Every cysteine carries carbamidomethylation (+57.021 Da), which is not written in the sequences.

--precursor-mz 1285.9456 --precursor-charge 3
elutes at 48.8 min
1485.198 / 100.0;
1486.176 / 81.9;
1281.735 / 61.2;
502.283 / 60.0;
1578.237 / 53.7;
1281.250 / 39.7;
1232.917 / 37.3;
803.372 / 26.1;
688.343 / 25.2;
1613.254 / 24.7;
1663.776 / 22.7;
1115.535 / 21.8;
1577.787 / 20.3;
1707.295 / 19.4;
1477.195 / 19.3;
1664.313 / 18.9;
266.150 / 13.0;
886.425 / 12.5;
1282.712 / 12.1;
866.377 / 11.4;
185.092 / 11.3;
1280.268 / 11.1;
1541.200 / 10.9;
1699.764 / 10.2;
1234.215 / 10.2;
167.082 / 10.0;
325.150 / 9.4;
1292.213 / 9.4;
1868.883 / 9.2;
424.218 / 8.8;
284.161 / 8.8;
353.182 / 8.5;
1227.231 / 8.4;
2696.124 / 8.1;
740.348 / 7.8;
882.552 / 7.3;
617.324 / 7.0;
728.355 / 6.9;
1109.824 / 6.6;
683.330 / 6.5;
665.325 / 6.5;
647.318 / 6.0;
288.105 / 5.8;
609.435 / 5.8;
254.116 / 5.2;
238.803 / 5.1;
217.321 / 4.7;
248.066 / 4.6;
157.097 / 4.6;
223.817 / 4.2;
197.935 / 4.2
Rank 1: ASPSVSTAGQPNWNLDEQLKQNGGLAWSDDADGGRGR picked at isotope +1 (confidence 90%)
Modifications: none
Molecular formula: C161H248N52O59
Monoisotopic mass: 3853.8004 Da
Backbone bonds with an ion: 9 of 36
Source protein: AT-rich interactive domain-containing protein 3B (ARID3B, Q8IVW6)
Taxon: Homo sapiens
Annotation:
266.15 → int. PSV-H2O
284.16 → int. PSV
325.15 → b4-H2O
424.22 → b5-H2O
502.28 → y5
683.33 → b8-H2O
688.34 → y7
740.35 → b9-H2O
803.37 → y8
886.43 → b10
1115.54 → y21^2
1232.92 → y35^3
1485.20 → y27^2
1613.25 → y30^2
1663.78 → y31^2
1707.30 → y32^2

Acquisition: This one is from Homo sapiens. The protease used was trypsin. The data were collected using HCD fragmentation.